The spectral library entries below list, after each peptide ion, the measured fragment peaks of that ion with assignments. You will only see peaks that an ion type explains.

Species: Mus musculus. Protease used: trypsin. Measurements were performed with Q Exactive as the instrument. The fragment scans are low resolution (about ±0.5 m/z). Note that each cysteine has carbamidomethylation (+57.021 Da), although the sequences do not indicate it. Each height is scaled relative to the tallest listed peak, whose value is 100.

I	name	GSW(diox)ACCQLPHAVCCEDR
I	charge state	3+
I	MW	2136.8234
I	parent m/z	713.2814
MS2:
#1 272.2  6 <y2-H2O>
#2 345.3  6 <b3-H2O>
#3 402.2  7 <y3-NH3>
#4 434.3  5 <b4>
#5 523.8  13 <y8++>
#6 572.2  26 <y9++>
#7 629.1  43 <y10++>
#8 665.6  56 <y15+++>
#9 772.8  38 <y12++>
#10 838.4  8 <y6>
#11 852.9  100 <y13++>
#12 860.7  15 <b14++>
#13 888.8  82 <y14++>
#14 892.3  34 <y7-NH3>
#15 909.4  9 <y7>
#16 997.4  54 <y15++>
Certainty: 90%